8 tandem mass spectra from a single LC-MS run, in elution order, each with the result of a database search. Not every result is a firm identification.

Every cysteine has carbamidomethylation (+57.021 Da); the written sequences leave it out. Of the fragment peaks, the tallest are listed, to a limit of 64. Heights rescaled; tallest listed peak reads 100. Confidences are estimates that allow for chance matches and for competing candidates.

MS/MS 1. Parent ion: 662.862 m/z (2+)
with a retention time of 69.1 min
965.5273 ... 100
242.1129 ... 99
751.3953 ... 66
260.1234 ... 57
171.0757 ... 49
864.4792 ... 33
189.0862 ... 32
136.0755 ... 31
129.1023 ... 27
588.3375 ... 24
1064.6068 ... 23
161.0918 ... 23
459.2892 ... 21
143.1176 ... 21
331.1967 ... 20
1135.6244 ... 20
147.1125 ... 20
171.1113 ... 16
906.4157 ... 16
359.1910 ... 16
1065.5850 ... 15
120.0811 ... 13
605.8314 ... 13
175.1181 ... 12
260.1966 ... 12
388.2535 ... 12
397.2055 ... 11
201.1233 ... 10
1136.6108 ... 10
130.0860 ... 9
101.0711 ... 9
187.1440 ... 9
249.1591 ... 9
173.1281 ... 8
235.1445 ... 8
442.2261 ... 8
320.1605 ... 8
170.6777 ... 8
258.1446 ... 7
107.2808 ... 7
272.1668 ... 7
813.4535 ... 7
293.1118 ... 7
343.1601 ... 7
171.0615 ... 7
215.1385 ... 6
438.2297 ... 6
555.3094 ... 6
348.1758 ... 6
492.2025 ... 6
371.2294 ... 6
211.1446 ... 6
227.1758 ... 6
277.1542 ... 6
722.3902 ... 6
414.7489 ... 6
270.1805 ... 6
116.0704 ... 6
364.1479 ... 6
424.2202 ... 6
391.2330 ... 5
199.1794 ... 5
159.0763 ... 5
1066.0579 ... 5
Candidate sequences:
  TSAVTLYEAQLK selected as M+1 (99%)
PTMs: none | Bond coverage: 10 of 11 | Protein match: Protein CASP (AXG93_2278s1520, A0A176WI88)
Peak annotations: 101.0711 imm. Q | 129.1023 y1-18 | 130.0860 y1-17 | 136.0755 imm. Y | 143.1176 int. AV-28 | 147.1125 y1 | 159.0763 int. SA | 161.0918 a2 | 171.0757 b2-18 | 171.1113 int. AV | 173.1281 int. VT-28 | 187.1440 int. TL-28 | 189.0862 b2 | 201.1233 int. VT | 215.1385 int. TL | 242.1129 b3-18 | 249.1591 int. LY-28 | 258.1446 int. SAV | 260.1234 b3 | 260.1966 y2 | 277.1542 int. LY | 293.1118 int. YE | 331.1967 a4 | 359.1910 b4 | 364.1479 int. YEA | 371.2294 y3-17 | 388.2535 y3 | 442.2261 b5-18 | 459.2892 y4 | 555.3094 b6-18 | 588.3375 y5 | 751.3953 y6 | 864.4792 y7 | 965.5273 y8 | 1135.6244 y10

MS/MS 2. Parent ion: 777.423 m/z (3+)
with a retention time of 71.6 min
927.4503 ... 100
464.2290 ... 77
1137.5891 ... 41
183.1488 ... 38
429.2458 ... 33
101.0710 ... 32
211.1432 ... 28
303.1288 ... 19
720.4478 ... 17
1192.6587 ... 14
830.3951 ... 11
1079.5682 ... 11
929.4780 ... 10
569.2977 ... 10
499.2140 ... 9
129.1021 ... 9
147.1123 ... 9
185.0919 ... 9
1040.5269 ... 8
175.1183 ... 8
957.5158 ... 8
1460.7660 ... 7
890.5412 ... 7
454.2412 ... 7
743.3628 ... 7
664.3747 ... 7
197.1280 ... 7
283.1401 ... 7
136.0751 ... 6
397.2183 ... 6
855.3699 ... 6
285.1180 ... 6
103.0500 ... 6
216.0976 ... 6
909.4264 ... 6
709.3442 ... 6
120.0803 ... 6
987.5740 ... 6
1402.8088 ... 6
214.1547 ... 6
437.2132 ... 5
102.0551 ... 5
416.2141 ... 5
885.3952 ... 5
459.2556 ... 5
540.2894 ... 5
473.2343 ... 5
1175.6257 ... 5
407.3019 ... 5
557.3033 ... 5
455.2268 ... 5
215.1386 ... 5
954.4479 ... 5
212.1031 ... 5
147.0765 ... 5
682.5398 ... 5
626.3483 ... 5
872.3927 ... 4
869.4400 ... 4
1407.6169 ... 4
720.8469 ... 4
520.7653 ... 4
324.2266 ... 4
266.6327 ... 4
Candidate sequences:
  SSQLGPNGKPLIPLPSGEQPGQK selected as M+1 (99%)
PTMs: none | Bond coverage: 13 of 22
Peak annotations: 101.0710 imm. Q | 102.0551 imm. E | 129.1021 y1-18 | 147.0765 a2 | 147.1123 y1 | 183.1488 int. PL-28 | 185.0919 int. PS | 211.1432 int. PL | 212.1031 int. PN | 216.0976 int. SQ | 283.1401 int. QPG | 285.1180 b3-18 | 303.1288 b3 | 324.2266 int. PLI | 397.2183 int. PNGK | 416.2141 b4 | 429.2458 y4 | 455.2268 b5-18 | 464.2290 y9^2 | 473.2343 b5 | 499.2140 int. PSGEQ | 520.7653 y10^2 | 540.2894 b11^2 | 557.3033 y5 | 569.2977 y11^2 | 743.3628 y7 | 830.3951 y8 | 869.4400 b9 | 909.4264 y9-18 | 927.4503 y9 | 957.5158 y19^2 | 1040.5269 y10 | 1079.5682 b11 | 1137.5891 y11 | 1175.6257 b12-17 | 1192.6587 b12 | 1402.8088 b14

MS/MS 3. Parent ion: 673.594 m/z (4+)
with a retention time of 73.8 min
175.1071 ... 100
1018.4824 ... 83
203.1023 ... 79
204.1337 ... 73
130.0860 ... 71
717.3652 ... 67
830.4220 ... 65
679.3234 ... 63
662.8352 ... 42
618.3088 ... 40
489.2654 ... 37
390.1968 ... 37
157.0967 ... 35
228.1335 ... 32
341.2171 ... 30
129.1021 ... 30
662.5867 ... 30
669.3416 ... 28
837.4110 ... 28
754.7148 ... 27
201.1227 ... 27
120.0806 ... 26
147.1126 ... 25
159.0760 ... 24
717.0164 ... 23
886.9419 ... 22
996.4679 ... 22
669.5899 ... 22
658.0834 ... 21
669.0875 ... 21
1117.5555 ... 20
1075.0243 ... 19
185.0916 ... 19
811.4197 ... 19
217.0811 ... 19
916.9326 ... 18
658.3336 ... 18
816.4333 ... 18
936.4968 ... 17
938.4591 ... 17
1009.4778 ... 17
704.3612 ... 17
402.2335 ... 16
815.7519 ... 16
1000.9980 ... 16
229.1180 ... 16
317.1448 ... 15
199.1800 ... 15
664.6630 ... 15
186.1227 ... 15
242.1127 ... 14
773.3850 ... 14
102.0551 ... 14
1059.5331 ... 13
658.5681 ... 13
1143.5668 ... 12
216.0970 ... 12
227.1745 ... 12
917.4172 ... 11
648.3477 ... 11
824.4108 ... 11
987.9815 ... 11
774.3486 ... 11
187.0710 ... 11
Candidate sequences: none found

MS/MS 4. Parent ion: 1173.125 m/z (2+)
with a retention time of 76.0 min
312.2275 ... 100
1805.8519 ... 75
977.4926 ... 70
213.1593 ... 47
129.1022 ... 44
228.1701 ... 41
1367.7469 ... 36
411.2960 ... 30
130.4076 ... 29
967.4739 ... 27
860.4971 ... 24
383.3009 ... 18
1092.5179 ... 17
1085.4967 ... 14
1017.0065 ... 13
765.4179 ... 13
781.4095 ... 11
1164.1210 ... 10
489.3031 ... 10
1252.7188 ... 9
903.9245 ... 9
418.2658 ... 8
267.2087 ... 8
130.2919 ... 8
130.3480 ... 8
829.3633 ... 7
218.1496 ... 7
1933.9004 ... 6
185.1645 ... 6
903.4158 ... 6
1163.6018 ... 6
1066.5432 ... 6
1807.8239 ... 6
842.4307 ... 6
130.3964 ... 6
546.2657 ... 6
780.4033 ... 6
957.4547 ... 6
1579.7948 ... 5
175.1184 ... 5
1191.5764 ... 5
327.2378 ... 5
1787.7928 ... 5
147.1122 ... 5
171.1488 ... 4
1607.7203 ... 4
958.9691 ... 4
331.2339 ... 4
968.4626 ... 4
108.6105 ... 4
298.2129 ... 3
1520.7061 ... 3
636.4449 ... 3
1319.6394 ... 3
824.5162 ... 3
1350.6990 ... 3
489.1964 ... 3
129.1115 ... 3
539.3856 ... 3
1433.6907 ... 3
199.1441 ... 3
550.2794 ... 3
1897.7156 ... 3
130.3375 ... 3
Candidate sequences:
  VLVVKPTSSNQVDPDFEASLAK selected as M+1 (99%)
PTMs: none | Bond coverage: 17 of 21 | Protein match: ACT domain-containing protein (AXG93_3491s1010, A0A176VPN1)
Peak annotations: 129.1022 y1-18 | 147.1122 y1 | 171.1488 int. VV-28 | 185.1645 a2 | 199.1441 int. VV | 213.1593 b2 | 218.1496 y2 | 228.1701 int. VK | 312.2275 b3 | 327.2378 int. VVK | 331.2339 y3 | 383.3009 a4 | 411.2960 b4 | 418.2658 y4 | 489.1964 int. PDFE | 489.3031 y5 | 539.3856 b5 | 636.4449 b6 | 765.4179 y7 | 781.4095 b15-18^2 | 824.5162 b8 | 903.4158 y17^2 | 903.9245 y17^2 iso1 | 958.9691 y18-17^2 | 967.4739 y18^2 | 977.4926 y9 | 1017.0065 y19^2 | 1066.5432 y20^2 | 1092.5179 y10 | 1163.6018 precursor-18^2 | 1164.1210 precursor-17^2 | 1191.5764 y11 | 1252.7188 b12 | 1319.6394 y12 | 1367.7469 b13 | 1433.6907 y13 | 1520.7061 y14 | 1805.8519 y17

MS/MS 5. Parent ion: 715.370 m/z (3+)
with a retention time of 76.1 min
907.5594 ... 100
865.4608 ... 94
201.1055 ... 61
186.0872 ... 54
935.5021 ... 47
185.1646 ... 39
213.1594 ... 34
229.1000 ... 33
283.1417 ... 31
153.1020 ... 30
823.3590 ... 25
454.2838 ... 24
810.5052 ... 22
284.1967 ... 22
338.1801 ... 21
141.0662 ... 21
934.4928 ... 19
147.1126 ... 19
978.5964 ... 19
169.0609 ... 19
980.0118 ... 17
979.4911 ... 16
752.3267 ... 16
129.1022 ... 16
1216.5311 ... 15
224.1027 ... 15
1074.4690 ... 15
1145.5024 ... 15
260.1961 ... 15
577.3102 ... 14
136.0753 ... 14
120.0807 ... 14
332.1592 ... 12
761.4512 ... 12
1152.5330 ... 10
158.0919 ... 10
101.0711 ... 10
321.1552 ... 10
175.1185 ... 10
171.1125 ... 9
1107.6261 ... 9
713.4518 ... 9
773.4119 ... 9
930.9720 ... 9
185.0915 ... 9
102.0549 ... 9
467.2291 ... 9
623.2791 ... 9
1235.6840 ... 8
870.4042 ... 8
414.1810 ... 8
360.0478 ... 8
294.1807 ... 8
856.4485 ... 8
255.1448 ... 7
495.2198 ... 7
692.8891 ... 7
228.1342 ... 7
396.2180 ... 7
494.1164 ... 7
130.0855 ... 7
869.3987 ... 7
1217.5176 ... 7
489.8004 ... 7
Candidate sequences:
  ANPMPSFYQEAPPPKVEIK selected as M+1 (99%)
PTMs: none | Bond coverage: 12 of 18 | Protein match: TPX2 C-terminal domain-containing protein (AXG93_517s1340, A0A176VI50)
Peak annotations: 101.0711 imm. Q | 102.0549 imm. E | 120.0807 imm. F | 129.1022 y1-18 | 130.0855 y1-17 | 136.0753 imm. Y | 147.1126 y1 | 158.0919 a2 | 169.0609 b2-17 | 185.0915 int. PS | 186.0872 b2 | 201.1055 int. PM-28 | 229.1000 int. PM | 255.1448 a3 | 260.1961 y2 | 283.1417 b3 | 332.1592 int. PSF | 414.1810 b4 | 454.2838 y8^2 | 489.8004 y9^2 | 495.2198 int. PSFY | 623.2791 int. PSFYQ | 713.4518 y6 | 752.3267 int. PSFYQE | 773.4119 y13^2 | 810.5052 y7 | 856.4485 y15-18^2 | 865.4608 y15^2 | 907.5594 y8 | 930.9720 y16^2 | 978.5964 y9 | 979.4911 y17^2 | 1107.6261 y10 | 1235.6840 y11

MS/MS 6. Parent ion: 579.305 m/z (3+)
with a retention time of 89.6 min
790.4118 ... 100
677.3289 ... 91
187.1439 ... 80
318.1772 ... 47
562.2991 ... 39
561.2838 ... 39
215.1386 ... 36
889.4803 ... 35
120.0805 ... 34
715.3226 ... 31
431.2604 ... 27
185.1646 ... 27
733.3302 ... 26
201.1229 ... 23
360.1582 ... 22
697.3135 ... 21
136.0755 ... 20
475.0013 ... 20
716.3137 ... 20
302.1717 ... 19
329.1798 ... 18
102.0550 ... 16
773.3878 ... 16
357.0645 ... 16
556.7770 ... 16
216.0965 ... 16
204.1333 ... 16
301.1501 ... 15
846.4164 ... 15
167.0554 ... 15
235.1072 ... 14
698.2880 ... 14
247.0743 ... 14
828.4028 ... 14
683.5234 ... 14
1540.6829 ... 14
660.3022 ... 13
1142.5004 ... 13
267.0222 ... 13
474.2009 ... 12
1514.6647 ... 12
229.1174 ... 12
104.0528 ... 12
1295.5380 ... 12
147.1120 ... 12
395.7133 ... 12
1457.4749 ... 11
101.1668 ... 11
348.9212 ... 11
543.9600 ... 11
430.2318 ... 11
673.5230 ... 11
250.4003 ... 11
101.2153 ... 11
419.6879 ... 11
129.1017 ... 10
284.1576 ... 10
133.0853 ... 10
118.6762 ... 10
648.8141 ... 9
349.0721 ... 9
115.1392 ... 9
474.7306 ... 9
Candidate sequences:
  TLNTSSEIVLDMLNGK selected as M+1 (99%)
PTMs: none | Bond coverage: 12 of 15
Peak annotations: 102.0550 imm. E | 104.0528 imm. M | 129.1017 y1-18 | 147.1120 y1 | 187.1439 a2 | 201.1229 int. LD-28 | 204.1333 y2 | 215.1386 b2 | 216.0965 int. NT | 229.1174 int. LD | 247.0743 int. DM | 301.1501 y3-17 | 318.1772 y3 | 329.1798 b3 | 360.1582 int. LDM | 395.7133 y7^2 | 430.2318 b4 | 431.2604 y4 | 474.2009 int. DMLN | 562.2991 y5 | 660.3022 y6-17 | 677.3289 y6 | 715.3226 b7-18 | 716.3137 b7-17 | 733.3302 b7 | 773.3878 y7-17 | 790.4118 y7 | 828.4028 b8-18 | 846.4164 b8 | 889.4803 y8

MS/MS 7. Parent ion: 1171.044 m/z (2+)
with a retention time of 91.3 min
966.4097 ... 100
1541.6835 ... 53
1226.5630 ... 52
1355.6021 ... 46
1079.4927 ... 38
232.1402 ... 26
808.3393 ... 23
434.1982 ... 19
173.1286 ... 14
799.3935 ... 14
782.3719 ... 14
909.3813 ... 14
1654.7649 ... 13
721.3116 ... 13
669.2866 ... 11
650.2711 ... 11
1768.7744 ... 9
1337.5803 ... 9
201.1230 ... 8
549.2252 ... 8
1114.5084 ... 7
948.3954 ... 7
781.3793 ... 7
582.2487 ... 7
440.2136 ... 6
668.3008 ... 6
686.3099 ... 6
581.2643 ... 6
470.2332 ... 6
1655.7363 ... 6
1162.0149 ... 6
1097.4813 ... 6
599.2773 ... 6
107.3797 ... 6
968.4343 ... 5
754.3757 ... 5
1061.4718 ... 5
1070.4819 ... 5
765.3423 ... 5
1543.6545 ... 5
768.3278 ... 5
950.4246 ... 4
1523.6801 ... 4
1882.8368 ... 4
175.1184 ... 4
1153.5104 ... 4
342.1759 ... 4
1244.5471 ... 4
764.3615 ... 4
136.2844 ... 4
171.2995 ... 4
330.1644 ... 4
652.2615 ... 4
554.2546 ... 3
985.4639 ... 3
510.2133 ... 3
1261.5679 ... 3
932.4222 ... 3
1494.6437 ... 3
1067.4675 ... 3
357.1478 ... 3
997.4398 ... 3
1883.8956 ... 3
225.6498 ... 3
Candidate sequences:
  SIEGANNLWEFIGTSATDSDGR selected as M+1 (99%)
PTMs: none | Bond coverage: 17 of 21
Peak annotations: 173.1286 a2 | 175.1184 y1 | 201.1230 b2 | 232.1402 y2 | 330.1644 b3 | 342.1759 int. NNL | 357.1478 int. GANN | 434.1982 y4 | 440.2136 b5-18 | 549.2252 y5 | 554.2546 b6-18 | 650.2711 y6 | 668.3008 b7-18 | 669.2866 b7-17 | 686.3099 b7 | 721.3116 y7 | 781.3793 b8-18 | 782.3719 b8-17 | 799.3935 b8 | 808.3393 y8 | 909.3813 y9 | 948.3954 y10-18 | 966.4097 y10 | 968.4343 b9-17 | 985.4639 b9 | 997.4398 y19-17^2 | 1061.4718 y11-18 | 1070.4819 y20^2 | 1079.4927 y11 | 1097.4813 b10-17 | 1114.5084 b10 | 1162.0149 precursor-17^2 | 1226.5630 y12 | 1244.5471 b11-17 | 1261.5679 b11 | 1337.5803 y13-18 | 1355.6021 y13 | 1523.6801 y14-18 | 1541.6835 y14 | 1654.7649 y15 | 1882.8368 y17

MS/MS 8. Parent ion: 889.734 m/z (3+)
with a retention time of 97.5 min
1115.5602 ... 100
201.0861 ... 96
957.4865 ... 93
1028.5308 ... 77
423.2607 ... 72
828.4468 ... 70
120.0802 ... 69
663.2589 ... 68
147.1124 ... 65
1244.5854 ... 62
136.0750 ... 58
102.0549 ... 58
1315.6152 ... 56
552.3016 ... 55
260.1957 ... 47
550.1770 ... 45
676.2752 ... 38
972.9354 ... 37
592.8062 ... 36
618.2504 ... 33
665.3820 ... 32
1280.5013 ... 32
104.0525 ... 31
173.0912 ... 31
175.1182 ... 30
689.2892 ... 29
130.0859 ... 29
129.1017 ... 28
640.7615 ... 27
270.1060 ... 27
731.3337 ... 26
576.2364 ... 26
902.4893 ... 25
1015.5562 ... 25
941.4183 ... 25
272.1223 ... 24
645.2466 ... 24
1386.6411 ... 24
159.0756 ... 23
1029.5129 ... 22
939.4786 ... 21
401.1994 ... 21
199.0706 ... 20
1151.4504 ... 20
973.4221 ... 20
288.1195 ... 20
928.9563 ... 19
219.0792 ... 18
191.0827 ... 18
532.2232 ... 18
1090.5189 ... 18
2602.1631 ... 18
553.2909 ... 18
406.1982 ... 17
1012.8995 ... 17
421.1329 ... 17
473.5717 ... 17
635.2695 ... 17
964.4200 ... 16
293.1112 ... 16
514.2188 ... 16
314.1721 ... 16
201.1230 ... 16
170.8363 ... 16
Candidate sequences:
  MSSDEIGCSLAEAAESAEYLEYLK selected as M+1 (99%)
PTMs: only the fixed ones | Bond coverage: 17 of 23
Peak annotations: 102.0549 imm. E | 104.0525 imm. M | 129.1017 y1-18 | 130.0859 y1-17 | 136.0750 imm. Y | 147.1124 y1 | 159.0756 int. SA | 173.0912 int. AE-28 | 191.0827 a2 | 201.0861 int. AE | 201.1230 int. SL | 219.0792 b2 | 260.1957 y2 | 270.1060 int. AES-18 | 272.1223 int. AEA | 288.1195 int. AES | 293.1112 int. EY | 314.1721 int. LAE | 401.1994 int. SLAE | 406.1982 int. EYL | 421.1329 b4 | 423.2607 y3 | 550.1770 b5 | 552.3016 y4 | 635.2695 a6 | 645.2466 b6-18 | 663.2589 b6 | 665.3820 y5 | 828.4468 y6 | 939.4786 y7-18 | 957.4865 y7 | 1028.5308 y8 | 1115.5602 y9 | 1151.4504 b11 | 1244.5854 y10 | 1280.5013 b12 | 1315.6152 y11

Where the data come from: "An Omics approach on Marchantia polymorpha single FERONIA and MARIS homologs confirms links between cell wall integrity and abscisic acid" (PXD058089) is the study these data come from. The sample was sourced from Marchantia polymorpha. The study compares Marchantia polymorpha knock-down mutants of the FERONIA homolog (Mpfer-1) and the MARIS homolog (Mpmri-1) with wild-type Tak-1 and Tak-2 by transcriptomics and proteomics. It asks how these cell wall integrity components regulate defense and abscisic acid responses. Sample details: run type: fraction series; material: thallus with rhizoids; pooled conditions: Tak-1, Tak-2, Mpfer-1, Mpmri-1; extract: strong cation exchange fractionation; fraction: SCX fraction 6. Proteins were digested with trypsin. The measurements used Q Exactive Plus as the mass spectrometer and HCD for fragmentation.